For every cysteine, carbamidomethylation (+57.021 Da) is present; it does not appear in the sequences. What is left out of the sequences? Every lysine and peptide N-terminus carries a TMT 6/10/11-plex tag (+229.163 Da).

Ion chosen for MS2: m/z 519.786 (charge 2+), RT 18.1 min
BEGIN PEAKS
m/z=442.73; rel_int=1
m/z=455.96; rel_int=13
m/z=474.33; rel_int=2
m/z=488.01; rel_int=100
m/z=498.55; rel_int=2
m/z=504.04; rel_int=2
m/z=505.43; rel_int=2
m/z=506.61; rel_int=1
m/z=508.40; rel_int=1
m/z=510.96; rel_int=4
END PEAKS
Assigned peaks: 510.96 precursor-H2O++
Peptide candidates:
#1 VLGM(ox)M(ox)AR	60%
Observed mass: 1037.557 Da

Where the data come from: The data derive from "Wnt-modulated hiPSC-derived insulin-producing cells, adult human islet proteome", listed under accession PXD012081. organism=Homo sapiens. Sample details: run type: fraction series; material: hiPSC-derived pancreatic endocrine cells and adult pancreatic islets (mixed in TMT pool); extract: basic pH reversed-phase peptide fraction. The digest was prepared with trypsin. Instrument and fragmentation method: Orbitrap Fusion, CID. Low-resolution MS/MS; allow 0.5 m/z on fragment masses.